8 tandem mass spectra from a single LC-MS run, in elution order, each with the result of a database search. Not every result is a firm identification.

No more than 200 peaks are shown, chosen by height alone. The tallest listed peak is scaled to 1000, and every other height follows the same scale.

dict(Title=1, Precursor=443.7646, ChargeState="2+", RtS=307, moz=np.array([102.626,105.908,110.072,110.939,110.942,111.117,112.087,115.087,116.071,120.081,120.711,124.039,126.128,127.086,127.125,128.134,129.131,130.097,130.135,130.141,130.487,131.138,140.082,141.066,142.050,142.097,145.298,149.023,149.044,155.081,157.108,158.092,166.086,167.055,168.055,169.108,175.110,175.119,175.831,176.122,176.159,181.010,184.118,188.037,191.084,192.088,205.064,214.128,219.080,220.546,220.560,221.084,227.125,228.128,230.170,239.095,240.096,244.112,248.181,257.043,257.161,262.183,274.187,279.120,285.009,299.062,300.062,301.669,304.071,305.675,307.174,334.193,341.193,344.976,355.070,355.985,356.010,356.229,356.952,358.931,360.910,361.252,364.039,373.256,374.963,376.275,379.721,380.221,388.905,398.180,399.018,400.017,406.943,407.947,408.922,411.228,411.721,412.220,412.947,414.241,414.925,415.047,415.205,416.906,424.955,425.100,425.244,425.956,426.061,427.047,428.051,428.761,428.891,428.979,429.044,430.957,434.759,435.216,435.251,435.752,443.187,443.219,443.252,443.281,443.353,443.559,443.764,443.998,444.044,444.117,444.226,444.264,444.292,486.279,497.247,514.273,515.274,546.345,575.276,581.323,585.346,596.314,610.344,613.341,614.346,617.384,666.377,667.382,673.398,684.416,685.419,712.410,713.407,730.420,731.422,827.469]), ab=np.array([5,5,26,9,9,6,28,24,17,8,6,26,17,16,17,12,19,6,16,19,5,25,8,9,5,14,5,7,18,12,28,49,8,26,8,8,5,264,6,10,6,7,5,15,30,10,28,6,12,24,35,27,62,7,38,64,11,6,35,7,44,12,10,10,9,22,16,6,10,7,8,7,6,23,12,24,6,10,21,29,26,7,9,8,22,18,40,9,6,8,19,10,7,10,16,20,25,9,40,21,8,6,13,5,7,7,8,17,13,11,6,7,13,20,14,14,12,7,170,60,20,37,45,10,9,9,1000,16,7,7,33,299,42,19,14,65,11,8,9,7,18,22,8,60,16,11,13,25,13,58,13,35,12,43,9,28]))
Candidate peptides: {"RGSNVVVR": 0.99}
Ions assigned:
443.764,parent++
175.119,y1
435.251,parent-NH3++
514.273,b5
613.341,b6
435.752,parent-NH3++ iso1
684.416,a7
158.092,y1-NH3
257.161,y2-NH3
730.420,y7
712.410,b7
112.087,imm. R-NH3
157.108,y1-H2O
131.138,reporter
596.314,b6-NH3
130.141,reporter
129.131,reporter
486.279,a5
585.346,a6
127.125,reporter
126.128,reporter
614.346,b6 iso1
130.135,reporter
497.247,b5-NH3
685.419,a7 iso1
415.205,b4
673.398,y6
713.407,b7 iso1
434.759,parent-H2O++
128.134,reporter
515.274,b5 iso1
356.229,y3-NH3
274.187,y2
176.122,y1 iso1
731.422,y7 iso1
373.256,y3
398.180,b4-NH3
307.174,b6++
214.128,b2

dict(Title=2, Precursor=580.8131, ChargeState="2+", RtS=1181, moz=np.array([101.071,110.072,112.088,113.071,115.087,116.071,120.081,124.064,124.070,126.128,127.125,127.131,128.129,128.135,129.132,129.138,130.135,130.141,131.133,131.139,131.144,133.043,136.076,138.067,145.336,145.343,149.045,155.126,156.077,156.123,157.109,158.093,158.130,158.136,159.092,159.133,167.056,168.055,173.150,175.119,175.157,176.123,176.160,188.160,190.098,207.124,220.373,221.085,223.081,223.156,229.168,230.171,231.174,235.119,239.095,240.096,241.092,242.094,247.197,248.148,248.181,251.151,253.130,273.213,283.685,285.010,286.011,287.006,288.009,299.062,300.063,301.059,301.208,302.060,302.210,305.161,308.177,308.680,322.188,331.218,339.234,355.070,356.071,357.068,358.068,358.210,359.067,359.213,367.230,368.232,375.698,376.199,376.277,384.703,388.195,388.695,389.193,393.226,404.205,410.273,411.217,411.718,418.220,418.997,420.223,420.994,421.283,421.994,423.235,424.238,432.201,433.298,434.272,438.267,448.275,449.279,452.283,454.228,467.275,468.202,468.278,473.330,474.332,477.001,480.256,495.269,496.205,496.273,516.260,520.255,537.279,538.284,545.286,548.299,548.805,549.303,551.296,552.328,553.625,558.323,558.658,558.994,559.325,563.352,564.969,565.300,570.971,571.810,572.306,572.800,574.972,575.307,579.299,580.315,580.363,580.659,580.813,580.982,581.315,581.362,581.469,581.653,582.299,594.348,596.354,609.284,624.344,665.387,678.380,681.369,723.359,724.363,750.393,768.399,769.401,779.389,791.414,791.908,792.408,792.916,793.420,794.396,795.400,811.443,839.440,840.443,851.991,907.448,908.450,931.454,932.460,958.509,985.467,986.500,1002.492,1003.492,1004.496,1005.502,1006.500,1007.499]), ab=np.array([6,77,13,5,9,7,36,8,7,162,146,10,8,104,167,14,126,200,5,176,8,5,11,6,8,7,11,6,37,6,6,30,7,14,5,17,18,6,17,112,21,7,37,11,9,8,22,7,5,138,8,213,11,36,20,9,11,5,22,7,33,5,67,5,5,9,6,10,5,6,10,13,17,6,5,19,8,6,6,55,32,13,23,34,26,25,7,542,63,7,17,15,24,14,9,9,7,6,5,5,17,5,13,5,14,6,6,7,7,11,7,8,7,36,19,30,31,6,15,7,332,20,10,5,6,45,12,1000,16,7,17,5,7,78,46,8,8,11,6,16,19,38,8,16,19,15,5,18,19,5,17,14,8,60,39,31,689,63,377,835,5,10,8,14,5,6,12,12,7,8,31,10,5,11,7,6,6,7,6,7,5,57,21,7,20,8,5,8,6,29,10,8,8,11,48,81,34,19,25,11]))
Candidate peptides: {"[TMT6plex]-HAWGSAFR": 0.75}
Ions assigned:
580.813,parent++
581.315,parent++ iso1
230.171,tag ion
130.141,reporter
131.139,reporter
129.132,reporter
126.128,reporter
127.125,reporter
130.135,reporter
175.119,y1
128.135,reporter
110.072,imm. H
367.230,b1
794.396,y7
438.267,b2
120.081,imm. F
339.234,a1
723.359,y6
158.093,y1-NH3
795.400,y7 iso1
839.440,b6
305.161,y2-NH3
571.810,parent-H2O++
375.698,b5-H2O++
537.279,y5
411.217,b6-H2O++
376.199,b5-H2O++ iso1
384.703,b5++
129.138,reporter
420.223,b6++
112.088,imm. R-NH3
624.344,b3
768.399,b5
986.500,b7
231.174,tag ion iso1
127.131,reporter
724.363,y6 iso1
131.144,reporter
128.129,reporter
958.509,a7
840.443,b6 iso1
681.369,b4
811.443,a6
176.123,y1 iso1
368.232,b1 iso1
769.401,b5 iso1
520.255,y5-NH3
322.188,y2
393.226,y3
157.109,y1-H2O
480.256,y4
410.273,a2
159.092,imm. W
411.718,b6-H2O++ iso1
131.133,reporter
596.354,a3
750.393,b5-H2O
538.284,y5 iso1

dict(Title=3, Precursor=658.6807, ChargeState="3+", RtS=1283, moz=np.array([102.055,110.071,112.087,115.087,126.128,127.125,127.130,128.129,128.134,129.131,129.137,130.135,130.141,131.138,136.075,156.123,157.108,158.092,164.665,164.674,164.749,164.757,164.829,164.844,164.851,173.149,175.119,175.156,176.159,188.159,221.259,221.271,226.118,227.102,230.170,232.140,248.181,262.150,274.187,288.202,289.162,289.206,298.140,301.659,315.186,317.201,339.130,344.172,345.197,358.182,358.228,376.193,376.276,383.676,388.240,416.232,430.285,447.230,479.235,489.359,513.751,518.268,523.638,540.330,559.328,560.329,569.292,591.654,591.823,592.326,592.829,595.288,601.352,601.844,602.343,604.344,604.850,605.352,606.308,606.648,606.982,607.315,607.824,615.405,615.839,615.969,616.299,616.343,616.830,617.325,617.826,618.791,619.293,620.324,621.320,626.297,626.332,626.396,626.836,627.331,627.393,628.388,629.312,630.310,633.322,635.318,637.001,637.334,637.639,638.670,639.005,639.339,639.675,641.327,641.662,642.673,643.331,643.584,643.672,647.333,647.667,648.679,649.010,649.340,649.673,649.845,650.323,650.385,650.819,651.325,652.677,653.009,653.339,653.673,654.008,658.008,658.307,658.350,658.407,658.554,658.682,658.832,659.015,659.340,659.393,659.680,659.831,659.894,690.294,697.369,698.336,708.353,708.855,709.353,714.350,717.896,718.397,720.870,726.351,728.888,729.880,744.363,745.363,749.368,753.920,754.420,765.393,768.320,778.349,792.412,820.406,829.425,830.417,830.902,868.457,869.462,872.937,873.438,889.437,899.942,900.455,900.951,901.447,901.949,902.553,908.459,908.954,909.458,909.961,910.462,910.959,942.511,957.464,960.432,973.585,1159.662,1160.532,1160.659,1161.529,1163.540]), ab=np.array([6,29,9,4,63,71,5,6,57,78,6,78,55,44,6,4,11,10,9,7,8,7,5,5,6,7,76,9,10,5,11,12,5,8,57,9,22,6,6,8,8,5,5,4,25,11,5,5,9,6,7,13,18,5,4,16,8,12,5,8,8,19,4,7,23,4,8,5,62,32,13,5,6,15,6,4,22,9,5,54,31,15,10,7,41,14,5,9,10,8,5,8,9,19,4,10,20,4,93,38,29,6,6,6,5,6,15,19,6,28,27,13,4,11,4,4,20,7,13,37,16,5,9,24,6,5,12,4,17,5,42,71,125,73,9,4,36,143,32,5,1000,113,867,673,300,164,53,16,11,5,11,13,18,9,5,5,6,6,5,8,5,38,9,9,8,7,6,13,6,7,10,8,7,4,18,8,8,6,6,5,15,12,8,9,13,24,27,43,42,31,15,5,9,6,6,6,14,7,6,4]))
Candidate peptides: {"[TMT6plex]-SLEYK[TMT6plex]EPEAASGGR + a sodium ion in place of a proton (+21.982 Da) (site open)": 0.90}
Species: Oceanidesulfovibrio marinus
Ions assigned:
658.682,parent+++
659.015,parent+++ iso1
653.339,parent-NH3+++ iso1
129.131,reporter
130.135,reporter
175.119,y1
653.673,parent-NH3+++ iso2
127.125,reporter
653.009,parent-NH3+++
126.128,reporter
128.134,reporter
230.170,tag ion
130.141,reporter
131.138,reporter
652.677,parent-H2O+++
615.839,b6++
744.363,y8
559.328,b3
518.268,y6
708.855,y11++ iso1
900.455,b13++
376.193,y4
708.353,y11++
447.230,y5
900.951,b13++ iso1
317.201,b1
157.108,y1-H2O
158.092,y1-NH3
654.008,parent-NH3+++ iso3
901.949,b13++ iso3
616.343,b6++ iso1
112.087,imm. R-NH3
709.353,y11++ iso2
745.363,y8 iso1
232.140,y2
430.285,b2
829.425,y13++
901.447,b13++ iso2
289.162,y3
728.888,b8++
540.330,b5++
128.129,reporter
136.075,imm. Y
102.055,imm. E
129.137,reporter
358.182,y4-H2O
298.140,internal PEA
726.351,y8-H2O
127.130,reporter
560.329,b3 iso1

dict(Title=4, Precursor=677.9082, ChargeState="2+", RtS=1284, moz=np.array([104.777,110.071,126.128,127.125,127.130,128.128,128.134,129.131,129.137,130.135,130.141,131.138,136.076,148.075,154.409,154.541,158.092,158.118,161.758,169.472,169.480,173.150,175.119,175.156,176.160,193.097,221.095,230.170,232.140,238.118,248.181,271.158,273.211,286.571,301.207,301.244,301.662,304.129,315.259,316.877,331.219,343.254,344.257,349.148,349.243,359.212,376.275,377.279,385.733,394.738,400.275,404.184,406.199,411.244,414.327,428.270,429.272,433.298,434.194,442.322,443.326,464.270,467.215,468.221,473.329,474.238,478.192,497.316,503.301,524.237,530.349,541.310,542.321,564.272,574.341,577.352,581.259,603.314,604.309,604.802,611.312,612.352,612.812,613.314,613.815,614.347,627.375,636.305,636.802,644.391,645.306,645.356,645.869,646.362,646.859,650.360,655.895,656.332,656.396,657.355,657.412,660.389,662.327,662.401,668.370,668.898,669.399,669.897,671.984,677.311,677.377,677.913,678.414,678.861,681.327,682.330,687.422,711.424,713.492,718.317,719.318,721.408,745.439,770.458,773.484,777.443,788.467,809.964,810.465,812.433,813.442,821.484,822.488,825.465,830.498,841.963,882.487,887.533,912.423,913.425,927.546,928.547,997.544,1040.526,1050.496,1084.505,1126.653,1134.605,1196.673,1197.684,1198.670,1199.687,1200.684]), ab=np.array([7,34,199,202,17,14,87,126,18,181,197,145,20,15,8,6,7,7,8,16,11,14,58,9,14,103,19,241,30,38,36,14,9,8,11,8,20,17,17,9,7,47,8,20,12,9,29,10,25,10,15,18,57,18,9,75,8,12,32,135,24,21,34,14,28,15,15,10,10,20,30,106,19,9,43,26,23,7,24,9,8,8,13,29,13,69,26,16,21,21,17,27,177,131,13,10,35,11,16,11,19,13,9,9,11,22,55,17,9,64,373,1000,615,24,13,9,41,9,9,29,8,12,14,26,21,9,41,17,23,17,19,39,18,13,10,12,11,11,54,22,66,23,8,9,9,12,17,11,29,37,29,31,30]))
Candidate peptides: {"[TMT6plex]-PTPSVNGPK[TMT6plex]": 0.80}
Ions assigned:
230.170,tag ion
127.125,reporter
126.128,reporter
130.141,reporter
130.135,reporter
131.138,reporter
129.131,reporter
128.134,reporter
428.270,b2
927.546,y7
669.399,parent-NH3++
530.349,y3
376.275,y1
473.329,y2
928.547,y7 iso1
668.898,parent-H2O++
644.391,y4
129.137,reporter
127.130,reporter
669.897,parent-NH3++ iso1
400.275,a2
128.128,reporter
825.465,b6
882.487,b7
830.498,y6
377.279,y1 iso1
711.424,b5
429.272,b2 iso1
612.352,b4

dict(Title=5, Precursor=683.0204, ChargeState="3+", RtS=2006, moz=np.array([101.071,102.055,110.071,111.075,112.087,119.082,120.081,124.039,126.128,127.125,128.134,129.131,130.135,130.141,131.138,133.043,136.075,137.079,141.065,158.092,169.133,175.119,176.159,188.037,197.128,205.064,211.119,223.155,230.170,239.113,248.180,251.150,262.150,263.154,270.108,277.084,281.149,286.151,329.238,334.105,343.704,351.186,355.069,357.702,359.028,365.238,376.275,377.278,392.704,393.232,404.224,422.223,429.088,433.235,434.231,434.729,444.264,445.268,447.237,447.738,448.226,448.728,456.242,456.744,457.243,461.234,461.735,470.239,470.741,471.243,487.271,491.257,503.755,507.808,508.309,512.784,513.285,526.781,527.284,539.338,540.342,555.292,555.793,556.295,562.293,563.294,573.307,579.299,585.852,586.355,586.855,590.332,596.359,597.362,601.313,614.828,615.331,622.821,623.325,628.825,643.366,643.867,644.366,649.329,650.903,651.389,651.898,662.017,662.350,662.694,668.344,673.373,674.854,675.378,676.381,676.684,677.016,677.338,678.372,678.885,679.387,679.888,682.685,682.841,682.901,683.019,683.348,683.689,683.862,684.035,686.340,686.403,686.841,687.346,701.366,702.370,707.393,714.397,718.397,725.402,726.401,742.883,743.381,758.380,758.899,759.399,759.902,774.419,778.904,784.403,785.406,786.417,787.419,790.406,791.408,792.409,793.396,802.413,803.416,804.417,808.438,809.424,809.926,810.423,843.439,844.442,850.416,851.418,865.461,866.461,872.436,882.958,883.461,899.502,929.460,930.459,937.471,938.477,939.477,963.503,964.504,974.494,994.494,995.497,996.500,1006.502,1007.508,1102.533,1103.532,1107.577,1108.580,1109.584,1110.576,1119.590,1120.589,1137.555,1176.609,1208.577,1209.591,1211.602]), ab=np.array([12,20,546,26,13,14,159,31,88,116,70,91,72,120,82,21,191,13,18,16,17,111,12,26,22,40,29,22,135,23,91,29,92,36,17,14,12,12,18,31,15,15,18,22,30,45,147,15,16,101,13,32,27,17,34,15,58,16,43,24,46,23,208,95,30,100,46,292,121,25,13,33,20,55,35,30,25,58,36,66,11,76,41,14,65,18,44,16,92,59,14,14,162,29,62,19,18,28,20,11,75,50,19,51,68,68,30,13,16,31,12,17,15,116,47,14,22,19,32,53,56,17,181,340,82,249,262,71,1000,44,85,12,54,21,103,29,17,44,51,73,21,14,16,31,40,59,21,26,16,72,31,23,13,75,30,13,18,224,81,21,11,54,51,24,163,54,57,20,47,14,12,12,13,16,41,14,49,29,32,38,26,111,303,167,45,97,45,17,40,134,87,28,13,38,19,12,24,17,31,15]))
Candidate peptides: {"[TMT6plex]-VDEQTHLGFDLASTQR isolated at M+1": 0.99}
Ions assigned:
110.071,imm. H
994.494,y9
470.239,b6++
683.348,parent+++ iso2
683.019,parent+++ iso1
802.413,b5
682.685,parent+++
995.497,y9 iso1
120.081,imm. F
230.170,tag ion
1107.577,y10
470.741,b6++ iso1
130.141,reporter
675.378,y6
127.125,reporter
175.119,y1
701.366,b4
461.234,b6-H2O++
129.131,reporter
126.128,reporter
1108.580,y10 iso1
686.340,b10++
131.138,reporter
803.416,b5 iso1
555.292,b8++
790.406,y7
784.403,b5-H2O
130.135,reporter
128.134,reporter
562.293,y5
444.264,b2
526.781,b7++
686.841,b10++ iso1
937.471,y8
676.381,y6 iso1
461.735,b6-H2O++ iso1
996.500,y9 iso2
573.307,b3
555.793,b8++ iso1
527.284,b7++ iso1
491.257,y4
939.477,b6
785.406,b5-H2O iso1
791.408,y7 iso1
211.119,internal TH-CO
251.150,internal HL
938.477,y8 iso1
702.370,b4 iso1
622.821,y11++
1109.584,y10 iso2
111.075,imm. H iso1
774.419,a5
471.243,b6++ iso2
239.113,internal TH
677.016,parent-NH3+++
223.155,internal HL-CO
804.417,b5 iso2
687.346,b10++ iso2
623.325,y11++ iso1
102.055,imm. E
677.338,b10-H2O++
329.238,b1
563.294,y5 iso1
673.373,a4
158.092,y1-NH3
743.381,b11++ iso1
445.268,b2 iso1
742.883,b11++
556.295,b8++ iso2
676.684,parent-H2O+++
404.224,y3
112.087,imm. R-NH3
792.409,y7 iso2
286.151,y2-NH3
872.436,b14++
101.071,imm. Q
628.825,b9++

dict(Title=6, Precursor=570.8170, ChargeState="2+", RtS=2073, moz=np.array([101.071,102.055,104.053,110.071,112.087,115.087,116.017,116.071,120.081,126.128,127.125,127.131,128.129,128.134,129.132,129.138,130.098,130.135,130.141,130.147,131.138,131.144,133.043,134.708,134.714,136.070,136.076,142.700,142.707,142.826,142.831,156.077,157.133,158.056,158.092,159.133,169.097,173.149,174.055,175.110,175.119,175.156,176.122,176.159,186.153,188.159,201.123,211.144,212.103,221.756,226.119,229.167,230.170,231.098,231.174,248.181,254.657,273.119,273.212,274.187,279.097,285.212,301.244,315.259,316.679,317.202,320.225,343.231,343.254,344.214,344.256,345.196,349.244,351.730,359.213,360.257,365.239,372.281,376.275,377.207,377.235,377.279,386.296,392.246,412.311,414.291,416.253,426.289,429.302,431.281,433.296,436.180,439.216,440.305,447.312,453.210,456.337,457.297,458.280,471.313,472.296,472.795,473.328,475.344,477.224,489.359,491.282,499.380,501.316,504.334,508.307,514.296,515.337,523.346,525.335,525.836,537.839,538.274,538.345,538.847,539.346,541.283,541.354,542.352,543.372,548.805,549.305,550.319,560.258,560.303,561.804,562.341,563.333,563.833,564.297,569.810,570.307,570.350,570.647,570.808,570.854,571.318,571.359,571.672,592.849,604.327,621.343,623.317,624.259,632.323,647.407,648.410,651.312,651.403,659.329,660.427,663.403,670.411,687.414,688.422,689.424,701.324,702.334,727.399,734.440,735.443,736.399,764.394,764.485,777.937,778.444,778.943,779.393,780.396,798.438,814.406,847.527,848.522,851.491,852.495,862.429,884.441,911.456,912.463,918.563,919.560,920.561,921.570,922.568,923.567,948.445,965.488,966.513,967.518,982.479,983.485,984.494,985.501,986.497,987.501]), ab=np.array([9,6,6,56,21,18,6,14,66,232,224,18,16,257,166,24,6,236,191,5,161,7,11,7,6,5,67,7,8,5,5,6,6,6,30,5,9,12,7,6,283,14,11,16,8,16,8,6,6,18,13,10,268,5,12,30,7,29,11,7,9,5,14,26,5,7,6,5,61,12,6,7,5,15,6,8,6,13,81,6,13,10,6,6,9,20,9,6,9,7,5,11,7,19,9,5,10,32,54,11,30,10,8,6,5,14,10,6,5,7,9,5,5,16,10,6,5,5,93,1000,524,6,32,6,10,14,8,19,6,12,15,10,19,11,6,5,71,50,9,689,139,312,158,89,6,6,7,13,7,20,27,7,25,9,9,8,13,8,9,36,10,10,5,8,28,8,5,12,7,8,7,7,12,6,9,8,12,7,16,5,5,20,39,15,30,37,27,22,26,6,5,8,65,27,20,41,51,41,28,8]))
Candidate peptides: {"[TMT6plex]-PLTFYDR": 0.95}
Ions assigned:
175.119,y1
230.170,tag ion
128.134,reporter
130.135,reporter
126.128,reporter
127.125,reporter
130.141,reporter
129.132,reporter
131.138,reporter
136.076,imm. Y
120.081,imm. F
966.513,b6
688.422,b4
541.354,b3
158.092,y1-NH3
273.119,y2-NH3
967.518,b6 iso1
129.138,reporter
112.087,imm. R-NH3
440.305,b2
127.131,reporter
128.129,reporter
851.491,b5
523.346,b3-H2O
231.174,tag ion iso1
436.180,y3-NH3
176.122,y1 iso1
701.324,y5
689.424,b4 iso1
412.311,a2
660.427,a4
670.411,b4-H2O
814.406,y6
131.144,reporter
542.352,b3 iso1
130.147,reporter
453.210,y3
852.495,b5 iso1
702.334,y5 iso1

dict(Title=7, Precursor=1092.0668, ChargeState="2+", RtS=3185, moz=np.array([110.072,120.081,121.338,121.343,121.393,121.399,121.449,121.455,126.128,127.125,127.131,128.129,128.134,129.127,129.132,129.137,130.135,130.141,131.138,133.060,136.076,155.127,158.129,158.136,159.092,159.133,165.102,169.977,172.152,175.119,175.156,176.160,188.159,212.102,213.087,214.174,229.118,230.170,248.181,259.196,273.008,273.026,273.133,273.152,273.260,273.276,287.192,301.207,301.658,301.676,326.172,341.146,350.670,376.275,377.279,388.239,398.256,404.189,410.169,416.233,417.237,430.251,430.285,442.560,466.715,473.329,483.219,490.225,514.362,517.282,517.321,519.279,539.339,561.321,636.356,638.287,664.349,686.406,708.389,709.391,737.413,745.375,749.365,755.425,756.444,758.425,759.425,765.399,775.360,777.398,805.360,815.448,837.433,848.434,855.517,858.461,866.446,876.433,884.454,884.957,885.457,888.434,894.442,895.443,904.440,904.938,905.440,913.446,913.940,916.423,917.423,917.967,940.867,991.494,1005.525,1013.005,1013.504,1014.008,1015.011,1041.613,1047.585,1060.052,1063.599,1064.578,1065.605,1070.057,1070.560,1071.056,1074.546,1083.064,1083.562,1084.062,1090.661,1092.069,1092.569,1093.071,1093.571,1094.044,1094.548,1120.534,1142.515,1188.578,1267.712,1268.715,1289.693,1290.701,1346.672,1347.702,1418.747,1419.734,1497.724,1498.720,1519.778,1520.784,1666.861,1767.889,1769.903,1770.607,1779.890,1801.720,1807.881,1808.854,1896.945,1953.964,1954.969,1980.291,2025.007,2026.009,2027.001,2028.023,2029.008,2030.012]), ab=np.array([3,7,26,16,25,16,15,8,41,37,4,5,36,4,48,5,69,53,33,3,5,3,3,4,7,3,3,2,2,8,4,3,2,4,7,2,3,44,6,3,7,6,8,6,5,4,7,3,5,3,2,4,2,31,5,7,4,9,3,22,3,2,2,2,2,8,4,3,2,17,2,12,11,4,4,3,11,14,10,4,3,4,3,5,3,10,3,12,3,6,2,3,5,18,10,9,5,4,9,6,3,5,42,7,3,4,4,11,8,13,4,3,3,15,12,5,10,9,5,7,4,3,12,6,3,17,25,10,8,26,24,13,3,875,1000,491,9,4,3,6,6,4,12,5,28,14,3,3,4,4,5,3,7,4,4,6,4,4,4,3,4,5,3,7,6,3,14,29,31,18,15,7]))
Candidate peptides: {"[TMT6plex]-GETFTEPELLEFYK[TMT6plex], carrying a sodium ion in place of a proton (+21.982 Da) at an undetermined site": 0.90}
Ions assigned:
1092.569,parent++ iso1
1092.069,parent++
1093.071,parent++ iso2
130.135,reporter
130.141,reporter
129.132,reporter
230.170,tag ion
894.442,b6
126.128,reporter
127.125,reporter
128.134,reporter
131.138,reporter
376.275,y1
1289.693,y8
1083.064,parent-H2O++
1083.562,parent-H2O++ iso1
416.233,b2
517.282,b3
991.494,b7
686.406,y3
1290.701,y8 iso1
1084.062,parent-H2O++ iso2
765.399,b5
1063.599,y6
664.349,b4
539.339,y2
884.454,y12++
1093.571,parent++ iso3
895.443,b6 iso1
120.081,imm. F
1519.778,y10
287.192,b1
388.239,a2
1767.889,y12
1120.534,b8
884.957,y12++ iso1
136.076,imm. Y
866.446,a6
377.279,y1 iso1
1497.724,b11
129.137,reporter
128.129,reporter
837.433,y4
127.131,reporter
876.433,b6-H2O
1666.861,y11
636.356,a4
129.127,reporter
1520.784,y10 iso1
1418.747,y9
417.237,b2 iso1
1498.720,b11 iso1
885.457,y12++ iso2
259.196,a1
1896.945,y13

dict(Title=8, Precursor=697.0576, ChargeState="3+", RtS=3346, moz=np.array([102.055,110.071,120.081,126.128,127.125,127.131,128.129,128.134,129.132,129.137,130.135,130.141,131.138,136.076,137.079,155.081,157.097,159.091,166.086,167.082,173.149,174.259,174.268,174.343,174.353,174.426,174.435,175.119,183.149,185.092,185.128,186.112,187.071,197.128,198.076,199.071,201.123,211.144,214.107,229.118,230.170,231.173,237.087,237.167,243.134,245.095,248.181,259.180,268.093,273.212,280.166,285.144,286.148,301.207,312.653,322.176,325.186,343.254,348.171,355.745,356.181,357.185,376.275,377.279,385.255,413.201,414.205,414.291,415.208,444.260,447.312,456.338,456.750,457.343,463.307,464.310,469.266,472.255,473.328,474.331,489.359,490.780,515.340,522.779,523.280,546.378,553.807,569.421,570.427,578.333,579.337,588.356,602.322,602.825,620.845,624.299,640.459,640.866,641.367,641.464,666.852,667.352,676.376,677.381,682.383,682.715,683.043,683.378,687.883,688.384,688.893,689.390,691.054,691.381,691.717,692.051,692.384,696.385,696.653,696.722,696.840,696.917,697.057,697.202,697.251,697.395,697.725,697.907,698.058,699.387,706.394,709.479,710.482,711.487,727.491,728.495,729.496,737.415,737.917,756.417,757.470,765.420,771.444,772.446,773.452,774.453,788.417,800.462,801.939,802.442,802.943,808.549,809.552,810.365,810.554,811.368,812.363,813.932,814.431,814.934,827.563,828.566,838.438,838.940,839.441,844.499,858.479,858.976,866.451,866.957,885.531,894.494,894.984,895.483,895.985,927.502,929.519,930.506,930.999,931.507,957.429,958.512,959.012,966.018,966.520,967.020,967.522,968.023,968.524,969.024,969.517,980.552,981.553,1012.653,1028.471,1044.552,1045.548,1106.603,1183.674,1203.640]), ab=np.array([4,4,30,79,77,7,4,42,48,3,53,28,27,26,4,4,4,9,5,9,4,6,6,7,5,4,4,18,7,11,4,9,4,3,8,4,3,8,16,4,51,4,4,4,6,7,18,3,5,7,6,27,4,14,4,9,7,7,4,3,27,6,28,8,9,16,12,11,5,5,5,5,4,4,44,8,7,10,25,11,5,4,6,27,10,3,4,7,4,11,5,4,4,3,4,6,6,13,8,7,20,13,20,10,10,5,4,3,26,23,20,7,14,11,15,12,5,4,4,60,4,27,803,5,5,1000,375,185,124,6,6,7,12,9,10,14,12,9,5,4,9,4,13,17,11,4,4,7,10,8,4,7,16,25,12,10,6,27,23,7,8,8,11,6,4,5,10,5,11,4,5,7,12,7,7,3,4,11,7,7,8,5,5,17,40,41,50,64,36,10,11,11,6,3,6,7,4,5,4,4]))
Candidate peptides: unassigned

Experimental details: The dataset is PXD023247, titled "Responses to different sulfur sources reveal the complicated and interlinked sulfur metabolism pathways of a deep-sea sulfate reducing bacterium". Organism(s): Oceanidesulfovibrio marinus. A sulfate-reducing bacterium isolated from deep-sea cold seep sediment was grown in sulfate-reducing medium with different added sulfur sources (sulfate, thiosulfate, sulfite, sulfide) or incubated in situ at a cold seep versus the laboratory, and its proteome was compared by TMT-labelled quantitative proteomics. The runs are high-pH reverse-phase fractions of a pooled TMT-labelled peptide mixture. Sample conditions: run type: fraction series; strain: CS1; material: cells. The peptides come from proteins digested with trypsin. Fragmentation: HCD; instrument: Q Exactive Plus.